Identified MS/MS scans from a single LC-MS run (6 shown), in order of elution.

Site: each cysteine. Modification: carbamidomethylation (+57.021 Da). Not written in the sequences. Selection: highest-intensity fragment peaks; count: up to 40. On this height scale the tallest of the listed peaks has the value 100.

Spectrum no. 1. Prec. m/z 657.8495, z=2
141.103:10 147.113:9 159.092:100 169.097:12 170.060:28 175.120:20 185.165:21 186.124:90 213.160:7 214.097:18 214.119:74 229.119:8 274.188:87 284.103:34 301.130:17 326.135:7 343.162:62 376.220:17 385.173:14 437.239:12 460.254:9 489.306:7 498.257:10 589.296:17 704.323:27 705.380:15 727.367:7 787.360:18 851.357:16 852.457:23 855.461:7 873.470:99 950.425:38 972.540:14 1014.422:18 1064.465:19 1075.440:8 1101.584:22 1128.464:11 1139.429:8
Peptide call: NVEVPASEITQK (0.99)
Labelled peaks: int(PA-CO) 141.10, y(1) 147.11, int(PA) 169.10, a(2) 186.12, b(2) 214.12, int(VE) 229.12, b(3)-NH3 326.14, b(3) 343.16, y(3) 376.22, int(PASE) 385.17, y(8)++ 437.24, y(4) 489.31, int(PASEI) 498.26, y(6) 705.38, y(8)-H2O 855.46, y(8) 873.47, y(9) 972.54, y(10) 1101.58
Probably co-isolated: WNYM(+15.99)DEADVR (2+), giving y(1) 175.12, y(2) 274.19, b(2) 301.13, y(4) 460.25, y(5) 589.30, y(6) 704.32, y(7) 851.36, y(8) 1014.42, y(9) 1128.46

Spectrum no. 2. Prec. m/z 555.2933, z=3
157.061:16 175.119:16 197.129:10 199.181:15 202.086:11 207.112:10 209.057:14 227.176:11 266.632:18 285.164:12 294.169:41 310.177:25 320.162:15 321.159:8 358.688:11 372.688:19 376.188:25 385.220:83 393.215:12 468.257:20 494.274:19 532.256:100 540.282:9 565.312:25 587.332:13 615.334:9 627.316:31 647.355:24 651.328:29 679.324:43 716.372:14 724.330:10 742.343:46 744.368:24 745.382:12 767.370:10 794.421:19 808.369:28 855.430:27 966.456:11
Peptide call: LLINSVQESDAGVYR (0.90)
Labelled peaks: y(1) 175.12, a(2) 199.18, b(2) 227.18, y(2)-NH3 321.16, y(4) 494.27, y(5) 565.31, y(7) 767.37

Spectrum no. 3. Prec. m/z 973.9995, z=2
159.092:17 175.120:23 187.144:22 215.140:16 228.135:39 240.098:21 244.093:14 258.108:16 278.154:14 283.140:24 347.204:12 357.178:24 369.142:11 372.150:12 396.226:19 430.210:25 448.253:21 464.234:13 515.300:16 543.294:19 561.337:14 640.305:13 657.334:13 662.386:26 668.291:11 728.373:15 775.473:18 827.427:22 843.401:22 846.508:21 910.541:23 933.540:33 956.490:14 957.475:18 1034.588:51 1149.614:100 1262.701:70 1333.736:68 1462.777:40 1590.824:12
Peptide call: LNEQEALDTSALTLTATR (0.90)
Labelled peaks: y(1) 175.12, int(LT-CO) 187.14, int(LT) 215.14, b(2) 228.14, int(EQ-H2O) 240.10, int(NE) 244.09, int(EQ) 258.11, y(3) 347.20, b(3) 357.18, int(NEQ) 372.15, y(4) 448.25, y(5) 561.34, y(6) 662.39, b(6)-NH3 668.29, y(7) 775.47, y(8) 846.51, y(9) 933.54, y(10) 1034.59, y(11) 1149.61, y(12) 1262.70, y(13) 1333.74, y(14) 1462.78

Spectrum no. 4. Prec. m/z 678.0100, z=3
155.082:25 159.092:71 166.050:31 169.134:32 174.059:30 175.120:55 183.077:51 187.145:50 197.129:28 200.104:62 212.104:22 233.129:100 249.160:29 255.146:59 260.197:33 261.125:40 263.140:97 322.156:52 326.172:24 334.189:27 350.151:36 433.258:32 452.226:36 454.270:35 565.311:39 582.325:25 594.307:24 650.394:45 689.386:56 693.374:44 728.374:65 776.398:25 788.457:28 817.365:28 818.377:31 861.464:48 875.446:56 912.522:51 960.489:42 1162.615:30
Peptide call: (+42.01)-MDPQDKLPNYVTNVDLK (0.90)
Labelled peaks: b(1) 174.06, y(2) 260.20, y(6) 689.39, y(7) 788.46, y(10) 1162.62
Probably co-isolated: AQWYLQPAKYDKDNLFYIYNR (4+), giving y(1) 175.12, b(2) 200.10, y(3) 452.23, y(4) 565.31, y(5) 728.37, y(6) 875.45

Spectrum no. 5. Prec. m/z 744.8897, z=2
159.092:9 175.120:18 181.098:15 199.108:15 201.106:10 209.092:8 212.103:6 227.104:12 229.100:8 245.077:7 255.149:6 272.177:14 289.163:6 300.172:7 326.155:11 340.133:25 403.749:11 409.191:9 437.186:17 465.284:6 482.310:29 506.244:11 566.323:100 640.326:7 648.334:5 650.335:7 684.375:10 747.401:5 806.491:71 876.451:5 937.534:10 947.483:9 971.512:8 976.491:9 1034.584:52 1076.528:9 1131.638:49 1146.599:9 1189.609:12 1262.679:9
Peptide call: EPMPPMPNLPPLR (0.99)
Labelled peaks: y(1) 175.12, a(2) 199.11, int(PM-CO) 201.11, b(2)-H2O 209.09, int(PN) 212.10, b(2) 227.10, int(PM) 229.10, int(PMP) 326.16, b(3)-H2O 340.13, y(7)++ 403.75, b(4)-H2O 437.19, y(4)-NH3 465.28, y(4) 482.31, y(10)++ 566.32, int(PPMPNL) 650.34, y(7) 806.49, y(8) 937.53, y(9) 1034.58, y(10) 1131.64, y(11) 1262.68

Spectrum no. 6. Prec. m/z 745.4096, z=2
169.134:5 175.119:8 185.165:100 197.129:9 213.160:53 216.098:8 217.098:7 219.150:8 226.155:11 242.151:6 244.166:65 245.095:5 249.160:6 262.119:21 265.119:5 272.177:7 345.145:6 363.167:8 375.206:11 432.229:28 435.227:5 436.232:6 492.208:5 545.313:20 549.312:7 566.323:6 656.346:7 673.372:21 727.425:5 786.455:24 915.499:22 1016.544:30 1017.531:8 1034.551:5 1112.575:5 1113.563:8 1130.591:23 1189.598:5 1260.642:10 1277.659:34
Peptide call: LVFNTEIQIGMPK (0.99)
Labelled peaks: a(2) 185.17, b(2) 213.16, int(NT) 216.10, y(2)-H2O 226.16, int(IQ) 242.15, y(2) 244.17, int(FN) 262.12, int(FNT) 363.17, y(3) 375.21, y(4) 432.23, int(FNTE) 492.21, y(5) 545.31, y(6)-NH3 656.35, y(6) 673.37, y(7) 786.46, y(8) 915.50, y(9) 1016.54, y(10)-H2O 1112.58, y(10)-NH3 1113.56, y(10) 1130.59, y(11)-NH3 1260.64, y(11) 1277.66

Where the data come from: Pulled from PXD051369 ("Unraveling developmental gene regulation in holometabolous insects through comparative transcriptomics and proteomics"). The specimen is from Bombyx mori. Experimental condition: material: whole animal; time: pupa, day 3 post-pupation; stage: pupa. Proteolytic enzyme: trypsin. Mass spectrometer Orbitrap Exploris 480, fragmentation HCD.